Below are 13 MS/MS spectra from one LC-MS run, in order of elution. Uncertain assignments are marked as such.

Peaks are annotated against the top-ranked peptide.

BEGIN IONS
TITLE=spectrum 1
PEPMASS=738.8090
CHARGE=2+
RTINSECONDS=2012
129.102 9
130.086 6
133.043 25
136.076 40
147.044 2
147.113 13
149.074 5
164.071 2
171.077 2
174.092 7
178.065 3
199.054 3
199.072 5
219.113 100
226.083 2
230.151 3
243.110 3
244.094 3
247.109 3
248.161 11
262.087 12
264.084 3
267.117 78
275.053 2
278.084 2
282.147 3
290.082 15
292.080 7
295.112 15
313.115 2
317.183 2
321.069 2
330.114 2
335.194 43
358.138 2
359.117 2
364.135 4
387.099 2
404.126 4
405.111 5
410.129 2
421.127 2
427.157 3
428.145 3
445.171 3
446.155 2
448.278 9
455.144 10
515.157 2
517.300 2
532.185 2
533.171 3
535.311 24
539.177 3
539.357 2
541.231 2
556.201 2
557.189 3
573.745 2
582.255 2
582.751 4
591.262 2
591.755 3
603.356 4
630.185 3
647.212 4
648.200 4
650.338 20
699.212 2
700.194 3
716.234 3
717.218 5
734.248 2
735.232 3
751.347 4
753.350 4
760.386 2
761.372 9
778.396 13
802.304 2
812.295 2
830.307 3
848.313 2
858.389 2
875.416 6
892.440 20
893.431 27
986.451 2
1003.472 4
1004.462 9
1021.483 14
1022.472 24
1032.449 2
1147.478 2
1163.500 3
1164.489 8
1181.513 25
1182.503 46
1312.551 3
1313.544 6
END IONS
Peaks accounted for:
  129.102 y1-H2O
  130.086 y1-NH3
  133.043 Imm-C(cam)
  136.076 Imm-Y
  147.113 y1
  226.083 internal EN-H2O
  230.151 y2-H2O
  243.110 internal NQ
  244.094 internal EN
  248.161 y2
  262.087 internal C[+57.0215]E-CO
  264.084 internal MC[+57.0215]-CO
  267.117 a2
  290.082 internal C[+57.0215]E
  292.080 internal MC[+57.0215]
  295.112 b2
  317.183 y3-H2O
  335.194 y3
  358.138 internal NQD
  404.126 internal C[+57.0215]EN
  445.171 internal NQDS
  448.278 y4
  455.144 b3
  517.300 y5-H2O
  532.185 internal C[+57.0215]ENQ
  535.311 y5
  582.255 y10-H2O^2
  582.751 y10-NH3^2
  591.262 y10^2
  650.338 y6
  760.386 y7-H2O
  761.372 y7-NH3
  778.396 y7
  875.416 y8-NH3
  892.440 y8
  1003.472 y9-H2O
  1004.462 y9-NH3
  1021.483 y9
  1163.500 y10-H2O
  1164.489 y10-NH3
  1181.513 y10
  1312.551 y11
  1313.544 y11 M+1
Candidates, best first:
  YMC[+57.0215]ENQDSISTK picked at isotope +1 - 80%
  YMC[+57.0215]EN[+0.9840]QDSISTK - 10%
Neutral mass: 1475.603 Da (M+1 peak)

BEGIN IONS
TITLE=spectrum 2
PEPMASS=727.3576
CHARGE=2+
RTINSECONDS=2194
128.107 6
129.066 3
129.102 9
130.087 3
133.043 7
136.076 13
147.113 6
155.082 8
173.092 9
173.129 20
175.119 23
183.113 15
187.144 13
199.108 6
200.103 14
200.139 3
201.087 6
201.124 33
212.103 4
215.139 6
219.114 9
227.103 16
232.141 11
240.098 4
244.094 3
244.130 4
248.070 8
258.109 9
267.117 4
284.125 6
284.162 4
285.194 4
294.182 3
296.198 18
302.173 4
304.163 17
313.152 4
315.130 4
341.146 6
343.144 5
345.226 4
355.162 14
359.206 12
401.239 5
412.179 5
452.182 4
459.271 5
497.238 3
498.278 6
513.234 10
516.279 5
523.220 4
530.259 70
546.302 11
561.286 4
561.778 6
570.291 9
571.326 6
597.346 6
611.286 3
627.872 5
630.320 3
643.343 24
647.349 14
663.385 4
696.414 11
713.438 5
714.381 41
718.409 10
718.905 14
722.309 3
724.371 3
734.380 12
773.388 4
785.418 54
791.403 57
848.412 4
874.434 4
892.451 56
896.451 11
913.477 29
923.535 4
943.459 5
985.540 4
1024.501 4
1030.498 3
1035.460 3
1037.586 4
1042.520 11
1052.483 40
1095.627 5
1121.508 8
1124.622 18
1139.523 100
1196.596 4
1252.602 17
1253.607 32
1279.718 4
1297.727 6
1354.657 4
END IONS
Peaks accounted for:
  173.092 a2
  175.119 y1
  201.087 b2
  212.103 internal GGP
  240.098 b3-H2O
  244.094 internal EGG
  258.109 b3
  284.125 internal GPE
  304.163 y2
  315.130 b4
  341.146 internal EGGP
  355.162 internal PEQ
  497.238 internal PEQAA
  513.234 y4-NH3
  523.220 b6-H2O
  530.259 y4
  561.286 y10-H2O^2
  561.778 y10-NH3^2
  570.291 y10^2
  643.343 y5
  714.381 y6
  722.309 b8-H2O
  785.418 y7
  896.451 y8-NH3
  913.477 y8
  1024.501 y9-H2O
  1042.520 y9
  1196.596 y11
  1253.607 y12
Candidates, best first:
  AEGGPEQAALPEER - 90%
Mods: none; Chemical formula: C60H96N18O24; Calculated mass: 1452.6845 Da; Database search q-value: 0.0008; Neutral mass: 1452.701 Da

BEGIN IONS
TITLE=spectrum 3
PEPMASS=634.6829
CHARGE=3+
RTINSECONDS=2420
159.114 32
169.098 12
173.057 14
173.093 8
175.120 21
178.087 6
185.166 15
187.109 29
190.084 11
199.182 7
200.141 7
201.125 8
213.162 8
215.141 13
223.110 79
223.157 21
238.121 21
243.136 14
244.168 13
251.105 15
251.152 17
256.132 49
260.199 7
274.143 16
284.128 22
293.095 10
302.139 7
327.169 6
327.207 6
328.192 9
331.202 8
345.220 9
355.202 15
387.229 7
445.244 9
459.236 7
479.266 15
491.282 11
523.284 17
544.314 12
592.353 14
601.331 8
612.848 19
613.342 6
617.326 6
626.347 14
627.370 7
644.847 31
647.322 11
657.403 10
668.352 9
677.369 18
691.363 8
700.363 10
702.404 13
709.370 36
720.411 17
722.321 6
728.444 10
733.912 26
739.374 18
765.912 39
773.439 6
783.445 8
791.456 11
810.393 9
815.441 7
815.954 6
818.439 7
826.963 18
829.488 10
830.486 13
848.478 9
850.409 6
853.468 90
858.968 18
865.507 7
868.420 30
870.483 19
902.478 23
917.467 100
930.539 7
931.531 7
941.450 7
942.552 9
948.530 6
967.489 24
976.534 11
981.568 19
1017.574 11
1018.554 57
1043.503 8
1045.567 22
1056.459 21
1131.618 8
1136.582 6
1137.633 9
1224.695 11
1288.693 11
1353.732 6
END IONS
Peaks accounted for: no assignments
Candidates, best first: no reliable match
Neutral mass: 1901.027 Da

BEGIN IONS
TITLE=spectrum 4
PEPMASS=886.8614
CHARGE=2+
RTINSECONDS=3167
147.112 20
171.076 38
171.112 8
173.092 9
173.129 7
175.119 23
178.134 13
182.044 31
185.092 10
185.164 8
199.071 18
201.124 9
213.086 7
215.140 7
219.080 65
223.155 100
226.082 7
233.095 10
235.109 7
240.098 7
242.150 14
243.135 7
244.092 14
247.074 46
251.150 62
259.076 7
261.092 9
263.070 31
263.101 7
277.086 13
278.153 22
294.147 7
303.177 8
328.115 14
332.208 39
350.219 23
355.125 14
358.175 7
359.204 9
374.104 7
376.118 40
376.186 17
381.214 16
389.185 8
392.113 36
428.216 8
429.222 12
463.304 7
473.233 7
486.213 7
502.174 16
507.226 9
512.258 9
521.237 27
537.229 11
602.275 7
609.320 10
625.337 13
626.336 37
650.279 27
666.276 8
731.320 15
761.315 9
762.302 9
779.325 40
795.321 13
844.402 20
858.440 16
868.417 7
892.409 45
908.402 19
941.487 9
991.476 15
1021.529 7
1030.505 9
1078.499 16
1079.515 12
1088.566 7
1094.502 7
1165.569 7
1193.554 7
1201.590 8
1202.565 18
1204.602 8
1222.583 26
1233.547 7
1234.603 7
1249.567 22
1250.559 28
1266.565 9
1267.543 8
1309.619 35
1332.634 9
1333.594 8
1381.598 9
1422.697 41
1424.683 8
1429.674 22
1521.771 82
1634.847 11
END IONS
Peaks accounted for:
  147.112 y1
  199.071 b2-CH4SO
  263.070 b2
  278.153 y2
  328.115 b3-CH4SO
  374.104 b3-H2O
  389.185 y3-H2O
  392.113 b3
  521.237 y4
  650.279 y5
  761.315 y6-H2O
  762.302 y6-NH3
  779.325 y6
  892.409 y7
  991.476 y8
  1078.499 y9
  1250.559 y11
  1381.598 y12
Candidates, best first:
  DM[+15.9949]EMGN[+0.9840]SVIEENEMK - 95%
Mods: oxidation on M2 and deamidation on N6; Chemical formula: C69H113N17O31S3; Calculated mass: 1771.6951 Da; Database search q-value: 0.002; Neutral mass: 1771.708 Da

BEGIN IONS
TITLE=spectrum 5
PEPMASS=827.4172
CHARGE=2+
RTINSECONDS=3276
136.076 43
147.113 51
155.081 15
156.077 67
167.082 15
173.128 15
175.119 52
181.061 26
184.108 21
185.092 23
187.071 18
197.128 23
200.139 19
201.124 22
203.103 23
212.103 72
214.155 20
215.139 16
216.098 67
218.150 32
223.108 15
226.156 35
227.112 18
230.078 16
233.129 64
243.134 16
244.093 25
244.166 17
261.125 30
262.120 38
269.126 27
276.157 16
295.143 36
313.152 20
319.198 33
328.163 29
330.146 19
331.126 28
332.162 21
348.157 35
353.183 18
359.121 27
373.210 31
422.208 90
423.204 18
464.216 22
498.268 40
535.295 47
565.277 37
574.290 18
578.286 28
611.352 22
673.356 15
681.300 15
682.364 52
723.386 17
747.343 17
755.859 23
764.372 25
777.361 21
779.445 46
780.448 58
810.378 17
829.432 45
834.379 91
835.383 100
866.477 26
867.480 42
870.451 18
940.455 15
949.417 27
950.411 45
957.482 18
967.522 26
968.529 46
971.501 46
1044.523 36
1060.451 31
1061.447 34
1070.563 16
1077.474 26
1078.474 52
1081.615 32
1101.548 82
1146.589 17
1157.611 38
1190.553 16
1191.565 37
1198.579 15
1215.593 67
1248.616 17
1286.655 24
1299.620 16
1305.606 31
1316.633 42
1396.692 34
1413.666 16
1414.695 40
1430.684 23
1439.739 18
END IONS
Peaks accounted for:
  156.077 y1
  216.098 b2
  227.112 y2
  328.163 y3
  331.126 b3
  498.268 y5
  611.352 y6
  779.445 y8
  866.477 y9
  967.522 y10
Candidates, best first:
  SQDGGELTSPALGLTAH - 90%
Mods: none; Chemical formula: C69H112N20O27; Calculated mass: 1652.8006 Da; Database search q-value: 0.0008; Neutral mass: 1652.820 Da

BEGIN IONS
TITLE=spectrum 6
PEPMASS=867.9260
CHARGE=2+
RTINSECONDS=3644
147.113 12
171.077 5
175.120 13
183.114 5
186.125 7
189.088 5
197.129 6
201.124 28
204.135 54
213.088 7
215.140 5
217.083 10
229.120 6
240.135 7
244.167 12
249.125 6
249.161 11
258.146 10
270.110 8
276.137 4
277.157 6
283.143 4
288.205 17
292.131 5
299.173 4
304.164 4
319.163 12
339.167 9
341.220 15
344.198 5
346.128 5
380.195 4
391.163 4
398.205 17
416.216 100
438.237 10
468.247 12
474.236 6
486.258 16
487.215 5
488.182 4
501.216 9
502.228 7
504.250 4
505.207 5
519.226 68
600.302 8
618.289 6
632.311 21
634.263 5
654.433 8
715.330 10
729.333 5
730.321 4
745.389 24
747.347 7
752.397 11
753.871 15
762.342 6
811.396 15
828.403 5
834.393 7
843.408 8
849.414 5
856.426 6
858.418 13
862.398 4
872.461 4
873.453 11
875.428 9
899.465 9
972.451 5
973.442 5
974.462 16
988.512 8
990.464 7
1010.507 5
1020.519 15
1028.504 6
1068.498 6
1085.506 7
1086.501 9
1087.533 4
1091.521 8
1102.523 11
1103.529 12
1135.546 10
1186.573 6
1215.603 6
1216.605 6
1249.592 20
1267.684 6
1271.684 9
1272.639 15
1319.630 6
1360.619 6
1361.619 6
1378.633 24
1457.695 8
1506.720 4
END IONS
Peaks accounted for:
  147.113 y1
  186.125 y2-H2O
  201.124 a2
  204.135 y2
  213.088 internal PD
  229.120 b2
  240.135 internal KE-H2O
  258.146 internal KE
  270.110 internal PDG
  276.137 internal FQ
  319.163 y3
  391.163 internal DFQ
  398.205 y4-H2O
  416.216 y4
  468.247 b4-H2O
  486.258 b4
  487.215 b8-NH3^2
  501.216 y5-H2O
  504.250 internal DFQL
  505.207 internal NDFQ
  519.226 y5
  600.302 b5
  632.311 y6
  715.330 b6
  745.389 y7
  753.871 y13^2
  856.426 y8-NH3
  862.398 b7
  873.453 y8
  972.451 b8-H2O
  973.442 b8-NH3
  990.464 b8
  1020.519 y9
  1086.501 b9-NH3
  1103.529 b9
  1135.546 y10
  1249.592 y11
  1319.630 b11
  1360.619 y12-H2O
  1361.619 y12-NH3
  1378.633 y12
  1506.720 y13
Candidates, best first:
  DLKENDFQLLCPDGK - 99%
Mods: none; Chemical formula: C75H119N19O26S; Calculated mass: 1733.8294 Da; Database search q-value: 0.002; Neutral mass: 1733.837 Da

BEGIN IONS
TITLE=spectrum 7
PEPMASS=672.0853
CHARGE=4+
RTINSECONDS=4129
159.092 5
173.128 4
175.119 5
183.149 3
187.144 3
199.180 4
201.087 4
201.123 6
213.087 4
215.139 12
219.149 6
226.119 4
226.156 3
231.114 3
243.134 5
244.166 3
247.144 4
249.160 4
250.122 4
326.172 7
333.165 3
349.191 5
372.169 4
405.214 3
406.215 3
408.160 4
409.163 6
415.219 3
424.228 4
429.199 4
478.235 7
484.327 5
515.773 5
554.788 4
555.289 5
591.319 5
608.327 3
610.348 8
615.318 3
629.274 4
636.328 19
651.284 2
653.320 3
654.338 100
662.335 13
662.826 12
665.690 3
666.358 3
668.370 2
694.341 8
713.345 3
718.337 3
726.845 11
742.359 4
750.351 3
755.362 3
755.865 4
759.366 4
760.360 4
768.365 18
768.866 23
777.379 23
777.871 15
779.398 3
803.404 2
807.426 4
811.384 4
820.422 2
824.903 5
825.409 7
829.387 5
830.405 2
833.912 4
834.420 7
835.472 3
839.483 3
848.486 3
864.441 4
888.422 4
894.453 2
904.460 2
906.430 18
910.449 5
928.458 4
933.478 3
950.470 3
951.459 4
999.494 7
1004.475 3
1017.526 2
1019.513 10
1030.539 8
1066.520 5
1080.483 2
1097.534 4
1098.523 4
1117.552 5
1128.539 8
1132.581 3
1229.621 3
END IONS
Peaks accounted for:
  226.156 b2
  250.122 y2
  349.191 y3
  429.199 internal LEDA
  478.235 y4
  591.319 y5
  608.327 y11-H2O^2
  653.320 b12-H2O^2
  718.337 b13-NH3^2
  726.845 b13^2
  759.366 y7-H2O
  760.360 y7-NH3
  768.365 b14-H2O^2
  768.866 b14-H2O^2 M+1
  777.379 y7
  824.903 b15-H2O^2
  825.409 b15-NH3^2
  833.912 b15^2
  834.420 b15^2 M+1
  888.422 y8-H2O
  906.430 y8
  1019.513 y9
Candidates, best first:
  KPFPINHGETSDETLLEDAIEVCK - 90%
Mods: none; Chemical formula: C117H185N29O41S; Calculated mass: 2684.3003 Da; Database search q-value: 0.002; Neutral mass: 2684.312 Da

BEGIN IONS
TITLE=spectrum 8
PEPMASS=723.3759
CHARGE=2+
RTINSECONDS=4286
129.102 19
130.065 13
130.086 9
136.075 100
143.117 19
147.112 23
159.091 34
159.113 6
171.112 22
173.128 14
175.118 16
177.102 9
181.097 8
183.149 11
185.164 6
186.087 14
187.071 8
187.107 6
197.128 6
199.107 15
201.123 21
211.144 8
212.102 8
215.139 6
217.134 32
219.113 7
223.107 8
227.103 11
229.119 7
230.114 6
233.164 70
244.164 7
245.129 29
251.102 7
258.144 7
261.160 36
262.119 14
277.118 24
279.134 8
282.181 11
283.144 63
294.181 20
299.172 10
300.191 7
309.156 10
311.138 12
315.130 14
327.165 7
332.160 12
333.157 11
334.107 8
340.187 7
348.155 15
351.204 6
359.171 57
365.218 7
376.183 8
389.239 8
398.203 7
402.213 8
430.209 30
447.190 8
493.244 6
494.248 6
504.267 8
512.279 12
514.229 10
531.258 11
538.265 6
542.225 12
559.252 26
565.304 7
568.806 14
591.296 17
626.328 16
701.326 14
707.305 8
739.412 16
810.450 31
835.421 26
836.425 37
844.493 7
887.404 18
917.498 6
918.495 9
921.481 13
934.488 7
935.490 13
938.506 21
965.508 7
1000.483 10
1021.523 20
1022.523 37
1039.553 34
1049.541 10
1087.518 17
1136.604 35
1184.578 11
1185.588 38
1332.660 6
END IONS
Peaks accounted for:
  129.102 y1-H2O
  130.086 y1-NH3
  136.075 Imm-Y
  147.112 y1
  233.164 a2
  258.144 y2-H2O
  261.160 b2
  282.181 internal SVL-H2O
  300.191 internal SVL
  332.160 internal LMS
  334.107 internal MSD
  389.239 y3
  447.190 internal LMSD
  493.244 b4-H2O
  504.267 y4
  591.296 y5
  835.421 y7
  836.425 y7 M+1
  934.488 y8
  935.490 y8 M+1
  1021.523 y9
  1022.523 y9 M+1
  1184.578 y10
  1185.588 y10 M+1
Candidates, best first:
  LFYSVLMSDIEK picked at isotope +1 - 98%
Mods: none; Chemical formula: C67H105N13O20S; Calculated mass: 1443.7320 Da; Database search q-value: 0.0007; Neutral mass: 1444.737 Da (M+1 peak)

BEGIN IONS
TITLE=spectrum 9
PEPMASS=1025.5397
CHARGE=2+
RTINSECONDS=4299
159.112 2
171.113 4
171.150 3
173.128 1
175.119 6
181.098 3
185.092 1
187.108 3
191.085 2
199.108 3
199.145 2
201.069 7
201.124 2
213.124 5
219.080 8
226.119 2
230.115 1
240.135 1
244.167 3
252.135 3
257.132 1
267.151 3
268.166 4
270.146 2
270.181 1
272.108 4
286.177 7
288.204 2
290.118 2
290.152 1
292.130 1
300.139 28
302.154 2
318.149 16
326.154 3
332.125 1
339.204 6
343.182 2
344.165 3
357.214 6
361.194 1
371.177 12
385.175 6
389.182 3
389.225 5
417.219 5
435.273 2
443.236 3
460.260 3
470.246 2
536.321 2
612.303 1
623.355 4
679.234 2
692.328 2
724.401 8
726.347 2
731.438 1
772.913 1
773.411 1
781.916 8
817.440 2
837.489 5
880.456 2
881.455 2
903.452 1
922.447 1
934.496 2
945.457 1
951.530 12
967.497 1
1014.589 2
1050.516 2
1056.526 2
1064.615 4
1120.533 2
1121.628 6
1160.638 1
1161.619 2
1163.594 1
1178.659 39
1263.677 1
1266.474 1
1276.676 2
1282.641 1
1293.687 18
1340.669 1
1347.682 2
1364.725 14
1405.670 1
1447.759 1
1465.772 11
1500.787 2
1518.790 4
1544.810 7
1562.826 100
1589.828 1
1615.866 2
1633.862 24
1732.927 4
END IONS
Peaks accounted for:
  159.112 internal SV-CO
  171.113 internal VA
  171.150 internal VV-CO
  175.119 y1
  181.098 internal PT-H2O
  187.108 internal SV
  191.085 a2
  199.108 internal PT
  199.145 internal VV
  201.069 b2-H2O
  219.080 b2
  252.135 internal APT-H2O
  268.166 internal VAP
  270.146 internal APT
  270.181 internal VVA
  286.177 internal SVV
  288.204 y2
  290.152 a3
  300.139 b3-H2O
  318.149 b3
  357.214 internal SVVA
  385.175 internal PTAD
  389.225 a4
  417.219 b4
  435.273 y3
  470.246 b5-H2O
  536.321 y4
  623.355 y5
  724.401 y6
  772.913 y15-H2O^2
  773.411 y15-H2O^2 M+1
  781.916 y15^2
  817.440 y16^2
  837.489 y7
  934.496 y8-NH3
  951.530 y8
  1064.615 y9
  1121.628 y10
  1160.638 y11-H2O
  1178.659 y11
  1293.687 y12
  1364.725 y13
  1447.759 y14-H2O
  1465.772 y14
  1544.810 y15-H2O
  1562.826 y15
  1633.862 y16
  1732.927 y17
Candidates, best first:
  MSVVAPTADGGLNLTSTFLR - 99%
Mods: none; Chemical formula: C89H148N24O29S; Calculated mass: 2049.0565 Da; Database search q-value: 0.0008; Neutral mass: 2049.065 Da

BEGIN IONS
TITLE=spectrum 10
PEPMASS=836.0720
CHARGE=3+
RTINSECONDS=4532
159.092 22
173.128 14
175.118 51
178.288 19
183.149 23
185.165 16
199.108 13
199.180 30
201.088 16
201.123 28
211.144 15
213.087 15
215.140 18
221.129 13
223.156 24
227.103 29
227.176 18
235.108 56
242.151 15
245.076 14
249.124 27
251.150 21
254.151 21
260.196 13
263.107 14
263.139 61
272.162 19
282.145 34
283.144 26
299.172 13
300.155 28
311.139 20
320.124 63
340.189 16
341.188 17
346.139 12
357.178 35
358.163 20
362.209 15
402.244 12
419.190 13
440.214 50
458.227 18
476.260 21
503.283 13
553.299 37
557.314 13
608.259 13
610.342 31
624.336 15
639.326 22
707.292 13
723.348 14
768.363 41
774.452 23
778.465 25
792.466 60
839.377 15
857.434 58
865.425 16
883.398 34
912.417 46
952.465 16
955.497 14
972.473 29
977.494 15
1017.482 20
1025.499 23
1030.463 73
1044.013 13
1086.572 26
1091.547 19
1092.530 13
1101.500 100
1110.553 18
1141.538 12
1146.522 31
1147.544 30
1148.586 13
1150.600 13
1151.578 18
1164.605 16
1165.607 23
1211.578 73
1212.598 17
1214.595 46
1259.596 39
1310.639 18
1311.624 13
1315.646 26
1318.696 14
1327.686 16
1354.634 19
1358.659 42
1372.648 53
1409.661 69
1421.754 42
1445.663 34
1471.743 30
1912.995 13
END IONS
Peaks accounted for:
  175.118 y1
  320.124 b3
  402.244 y3
  419.190 b4
  610.342 y5
  1017.482 y8
  1044.013 y19^2
  1146.522 y9
  1147.544 b12
  1259.596 y10
  1358.659 y11
  1471.743 y12
Candidates, best first:
  DGFVMGEGAAVLVLEEYDHAVQR picked at isotope +1 - 90%
Mods: none; Chemical formula: C110H169N29O36S; Calculated mass: 2504.2006 Da; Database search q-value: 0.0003; Neutral mass: 2505.194 Da (M+1 peak)

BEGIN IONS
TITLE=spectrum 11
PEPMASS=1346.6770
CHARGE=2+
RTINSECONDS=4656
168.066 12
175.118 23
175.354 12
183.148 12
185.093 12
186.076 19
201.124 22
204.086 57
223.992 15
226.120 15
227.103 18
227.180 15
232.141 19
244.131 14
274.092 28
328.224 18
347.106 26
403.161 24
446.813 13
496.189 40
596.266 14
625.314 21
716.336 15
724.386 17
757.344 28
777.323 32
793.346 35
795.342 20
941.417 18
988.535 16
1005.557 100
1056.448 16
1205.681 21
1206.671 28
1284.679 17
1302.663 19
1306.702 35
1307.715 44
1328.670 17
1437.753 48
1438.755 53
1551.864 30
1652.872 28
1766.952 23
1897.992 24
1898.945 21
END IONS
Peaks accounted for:
  175.118 y1
  232.141 y2
  347.106 b3
  496.189 internal C[+57.0215]FTS
  625.314 y5
  724.386 y6
  777.323 b7-H2O
  795.342 b7
  988.535 y9-NH3
  1005.557 y9
  1205.681 y11
  1306.702 y12
  1307.715 y12 M+1
  1437.753 y13
  1438.755 y13 M+1
Candidates, best first:
  DAC[+57.0215]FTSLMNTLMTSLPALVQQHGR picked at isotope +1 - 80%
  DAC[+57.0215]FTSLMN[+0.9840]TLMTSLPALVQQHGR - 10%
Neutral mass: 2691.339 Da (M+1 peak)

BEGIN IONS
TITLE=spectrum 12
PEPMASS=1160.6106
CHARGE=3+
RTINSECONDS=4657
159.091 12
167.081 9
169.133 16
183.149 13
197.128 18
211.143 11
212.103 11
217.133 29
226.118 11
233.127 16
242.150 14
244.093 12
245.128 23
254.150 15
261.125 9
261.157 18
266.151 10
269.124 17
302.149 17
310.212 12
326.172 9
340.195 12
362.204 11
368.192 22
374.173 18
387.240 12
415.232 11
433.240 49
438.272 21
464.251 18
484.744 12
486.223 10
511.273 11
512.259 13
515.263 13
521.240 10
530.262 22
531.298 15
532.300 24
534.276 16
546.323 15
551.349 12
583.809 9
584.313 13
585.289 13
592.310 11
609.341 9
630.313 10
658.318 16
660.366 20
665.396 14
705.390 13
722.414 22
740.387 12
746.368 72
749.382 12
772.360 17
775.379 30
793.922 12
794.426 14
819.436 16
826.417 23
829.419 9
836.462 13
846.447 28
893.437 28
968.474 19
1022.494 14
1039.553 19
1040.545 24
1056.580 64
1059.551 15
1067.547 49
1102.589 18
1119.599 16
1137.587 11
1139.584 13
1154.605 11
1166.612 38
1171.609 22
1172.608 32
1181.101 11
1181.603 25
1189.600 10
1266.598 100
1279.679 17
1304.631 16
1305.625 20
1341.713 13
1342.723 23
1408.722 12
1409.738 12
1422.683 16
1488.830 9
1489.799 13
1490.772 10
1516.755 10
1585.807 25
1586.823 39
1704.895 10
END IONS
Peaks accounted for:
  159.091 Imm-W
  212.103 internal GGP
  254.150 internal VPG
  261.157 y2
  269.124 b3
  302.149 internal PFG
  310.212 internal PVL
  326.172 internal IDP
  340.195 a4
  362.204 y3
  368.192 b4
  415.232 y4-H2O
  433.240 y4
  438.272 internal PVLQ
  464.251 b5-NH3
  515.263 internal PGVFGG
  530.262 internal PFGID
  546.323 y5
  592.310 b6-NH3
  609.341 b6
  660.366 y6
  665.396 internal PVLQLN
  705.390 b7-NH3
  722.414 b7
  819.436 b8-NH3
  829.419 y7-NH3
  836.462 b8
  846.447 y7
  1039.553 y9-NH3
  1056.580 y9
  1102.589 b11-NH3
  1154.605 parent-NH3^3
  1171.609 y10
  1172.608 y10 M+1
  1341.713 y12
  1342.723 y12 M+1
  1490.772 y28-H2O^2
Candidates, best first:
  GNPVLQLNPSVPGVFGGPYPFGIDPIWNIATNK picked at isotope +1 - 98%
Mods: none; Chemical formula: C164H244N40O44; Calculated mass: 3477.8085 Da; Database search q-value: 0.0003; Neutral mass: 3478.810 Da (M+1 peak)

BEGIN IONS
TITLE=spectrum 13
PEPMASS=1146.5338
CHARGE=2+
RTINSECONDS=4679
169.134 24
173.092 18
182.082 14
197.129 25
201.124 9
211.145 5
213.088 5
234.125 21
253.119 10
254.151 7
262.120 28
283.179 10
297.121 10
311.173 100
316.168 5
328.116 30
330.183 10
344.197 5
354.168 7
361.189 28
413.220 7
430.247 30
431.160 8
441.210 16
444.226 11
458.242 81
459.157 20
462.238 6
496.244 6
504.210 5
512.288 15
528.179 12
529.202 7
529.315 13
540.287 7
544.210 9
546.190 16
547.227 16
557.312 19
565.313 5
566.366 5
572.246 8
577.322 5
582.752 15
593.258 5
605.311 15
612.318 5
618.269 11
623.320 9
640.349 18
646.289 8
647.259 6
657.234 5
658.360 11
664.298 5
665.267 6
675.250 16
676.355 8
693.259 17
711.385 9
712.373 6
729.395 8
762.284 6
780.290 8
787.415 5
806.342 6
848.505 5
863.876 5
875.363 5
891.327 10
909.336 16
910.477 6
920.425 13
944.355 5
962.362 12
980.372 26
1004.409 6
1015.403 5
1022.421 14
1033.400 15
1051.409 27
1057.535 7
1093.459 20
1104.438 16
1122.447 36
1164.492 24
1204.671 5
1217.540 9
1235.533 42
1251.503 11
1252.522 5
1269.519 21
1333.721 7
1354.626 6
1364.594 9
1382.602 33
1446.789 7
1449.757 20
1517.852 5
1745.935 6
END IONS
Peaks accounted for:
  182.082 y1
  211.145 b2
  253.119 y2
  354.168 y3
  572.246 b5
  806.342 b7
  875.363 b8-H2O
  910.477 y8
  1004.409 b9-H2O
  1022.421 b9
  1057.535 y9
  1093.459 b10
  1164.492 b11
  1235.533 b12
  1364.594 b13-H2O
  1382.602 b13
Candidates, best first:
  IPDDMSFSEAAAFPVNFVTAY - 99%
Mods: none; Chemical formula: C106H150N22O33S; Calculated mass: 2291.0456 Da; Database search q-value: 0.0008; Neutral mass: 2291.053 Da

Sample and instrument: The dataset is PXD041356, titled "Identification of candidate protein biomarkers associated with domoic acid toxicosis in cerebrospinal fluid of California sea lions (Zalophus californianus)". The biological source of the sample is Zalophus californianus. Proteomics of cerebrospinal fluid from stranded California sea lions to find candidate biomarkers of domoic acid toxicosis. Animals were grouped as acute toxicosis (n=8), chronic toxicosis (n=19) or no toxicosis (n=13), with 40 post-mortem CSF samples analysed label-free. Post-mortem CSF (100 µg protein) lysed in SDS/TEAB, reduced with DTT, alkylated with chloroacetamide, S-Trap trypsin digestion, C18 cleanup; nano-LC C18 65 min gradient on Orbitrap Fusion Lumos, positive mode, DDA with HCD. Sample conditions: material: cerebrospinal fluid; setting: stranded animals in rehabilitation, collected post-mortem. Digestion of the proteins employed trypsin. The measurements were made on Orbitrap Fusion Lumos.